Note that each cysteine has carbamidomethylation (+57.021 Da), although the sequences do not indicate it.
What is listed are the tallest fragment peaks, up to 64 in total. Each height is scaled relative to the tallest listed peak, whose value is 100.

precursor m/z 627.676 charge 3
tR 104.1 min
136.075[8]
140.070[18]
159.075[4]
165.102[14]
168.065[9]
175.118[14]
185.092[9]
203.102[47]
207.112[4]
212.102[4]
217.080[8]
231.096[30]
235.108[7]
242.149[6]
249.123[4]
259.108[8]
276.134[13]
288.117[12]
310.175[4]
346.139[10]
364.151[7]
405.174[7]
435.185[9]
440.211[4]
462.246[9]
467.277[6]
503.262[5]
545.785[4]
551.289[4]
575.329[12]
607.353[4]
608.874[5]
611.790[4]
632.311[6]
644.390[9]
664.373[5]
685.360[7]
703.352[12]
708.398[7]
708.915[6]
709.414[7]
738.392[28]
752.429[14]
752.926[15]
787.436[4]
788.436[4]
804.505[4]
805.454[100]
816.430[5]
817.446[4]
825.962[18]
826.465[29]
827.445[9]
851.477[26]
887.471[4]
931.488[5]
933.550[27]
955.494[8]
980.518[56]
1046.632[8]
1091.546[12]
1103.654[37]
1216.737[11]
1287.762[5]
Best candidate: TEFSEALGLKPTSVFVR
P(correct): 0.99
Mods: none
Calculated monoisotopic mass: 1880.0044 Da
Cleavages seen: 12 of 16
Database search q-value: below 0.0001
Residues whose order the peaks leave open: T1-E2, S13-V16
Fragment assignments: 175.118 y1 | 203.102 a2 | 207.112 int FS-CO | 217.080 int SE | 231.096 b2 | 235.108 int FS | 242.149 int ALG | 288.117 int SEA | 346.139 int EFS-H2O | 364.151 int EFS | 435.185 int FSEA | 467.277 y8^2 | 607.353 y5 | 608.874 y11^2 | 644.390 y12^2 | 708.398 y6 | 708.915 y13^2 | 709.414 y13^2 iso1 | 752.429 y14^2 | 752.926 y14^2 iso1 | 787.436 y7-H2O | 788.436 y7-NH3 | 805.454 y7 | 817.446 y15-NH3^2 | 825.962 y15^2 | 826.465 y15^2 iso1 | 933.550 y8 | 1046.632 y9 | 1103.654 y10 | 1216.737 y11 | 1287.762 y12

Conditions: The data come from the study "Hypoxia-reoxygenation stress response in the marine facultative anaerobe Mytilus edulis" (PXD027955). Species sampled: Mytilus edulis. The sample: material: digestive gland mitochondria; extract: phosphoprotein enrichment; treatment: normoxic control. Digestion enzyme: trypsin. The instrument in this experiment was Q Exactive.